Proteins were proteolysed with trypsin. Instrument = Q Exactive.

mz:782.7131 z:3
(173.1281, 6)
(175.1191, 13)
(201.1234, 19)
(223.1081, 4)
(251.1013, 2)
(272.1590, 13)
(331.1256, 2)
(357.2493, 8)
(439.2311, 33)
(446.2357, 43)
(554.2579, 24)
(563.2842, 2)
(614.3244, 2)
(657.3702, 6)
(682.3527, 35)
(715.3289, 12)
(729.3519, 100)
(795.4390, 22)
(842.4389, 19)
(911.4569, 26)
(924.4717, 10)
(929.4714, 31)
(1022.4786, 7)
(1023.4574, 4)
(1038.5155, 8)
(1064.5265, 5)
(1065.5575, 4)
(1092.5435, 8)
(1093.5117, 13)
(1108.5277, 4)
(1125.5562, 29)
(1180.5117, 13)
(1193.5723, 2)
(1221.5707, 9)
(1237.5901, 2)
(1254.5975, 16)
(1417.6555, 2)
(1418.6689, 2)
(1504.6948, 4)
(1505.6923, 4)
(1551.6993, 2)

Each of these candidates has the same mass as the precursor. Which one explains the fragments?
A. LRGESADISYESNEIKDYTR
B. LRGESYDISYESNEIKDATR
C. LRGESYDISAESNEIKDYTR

Choose A, LRGESADISYESNEIKDYTR. In terms of matched b and y ions, the counts are 19 for A, 1 for B and 13 for C.

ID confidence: firm
Labelled peaks:
729.3519 b7
682.3527 y5
439.2311 y3
929.4714 b9
1125.5562 y9
911.4569 b9-H2O
554.2579 y4
795.4390 y6
201.1234 int(IS)
842.4389 b8
1254.5975 y10
175.1191 y1
924.4717 y7
1221.5707 b11
1092.5435 b10
1038.5155 y8
173.1281 int(IS-CO)
1108.5277 y9-NH3
223.1081 int(SY-CO)
1505.6923 y12 M+1
1504.6948 y12
1418.6689 y11 M+1
331.1256 int(ESN)
1551.6993 b14
563.2842 y9^2
1417.6555 y11
614.3244 b6
251.1013 int(SY)